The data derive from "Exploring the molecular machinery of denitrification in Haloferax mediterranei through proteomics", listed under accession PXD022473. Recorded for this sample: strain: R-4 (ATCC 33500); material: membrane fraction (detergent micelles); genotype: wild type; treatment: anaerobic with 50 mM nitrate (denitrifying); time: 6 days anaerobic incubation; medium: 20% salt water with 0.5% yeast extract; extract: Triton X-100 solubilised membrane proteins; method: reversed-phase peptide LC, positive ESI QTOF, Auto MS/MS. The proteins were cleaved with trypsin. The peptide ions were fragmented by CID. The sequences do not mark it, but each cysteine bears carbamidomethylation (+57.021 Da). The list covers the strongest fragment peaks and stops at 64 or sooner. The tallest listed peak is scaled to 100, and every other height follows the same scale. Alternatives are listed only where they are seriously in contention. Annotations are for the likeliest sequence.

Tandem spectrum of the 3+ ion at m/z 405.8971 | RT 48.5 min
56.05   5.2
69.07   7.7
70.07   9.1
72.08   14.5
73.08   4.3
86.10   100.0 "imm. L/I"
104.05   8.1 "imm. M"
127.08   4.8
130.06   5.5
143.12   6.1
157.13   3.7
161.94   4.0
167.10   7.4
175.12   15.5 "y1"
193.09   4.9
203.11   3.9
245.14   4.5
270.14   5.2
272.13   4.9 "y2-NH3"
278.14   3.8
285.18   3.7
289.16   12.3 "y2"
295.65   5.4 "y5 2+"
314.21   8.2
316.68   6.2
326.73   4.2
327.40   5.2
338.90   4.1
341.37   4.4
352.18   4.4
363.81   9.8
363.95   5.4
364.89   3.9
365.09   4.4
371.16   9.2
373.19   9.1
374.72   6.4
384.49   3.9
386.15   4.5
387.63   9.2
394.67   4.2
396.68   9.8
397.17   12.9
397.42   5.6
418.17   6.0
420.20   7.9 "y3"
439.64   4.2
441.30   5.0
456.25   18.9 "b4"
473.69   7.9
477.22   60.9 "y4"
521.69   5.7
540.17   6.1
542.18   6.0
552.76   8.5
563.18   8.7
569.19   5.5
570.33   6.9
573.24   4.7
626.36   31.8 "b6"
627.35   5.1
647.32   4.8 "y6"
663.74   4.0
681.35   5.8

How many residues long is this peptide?
Number of residues: 11.

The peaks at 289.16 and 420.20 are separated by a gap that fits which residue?
The gap equals 131.04 and corresponds to methionine (M), which has a residue mass of 131.04.

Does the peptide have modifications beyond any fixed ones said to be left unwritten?
Modifications to report: none.

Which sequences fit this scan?
RLGELGIGMNR
Posterior probability: 90%
Other possibilities: nothing close

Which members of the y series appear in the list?
y1, y2, y3, y4, y5 and y6.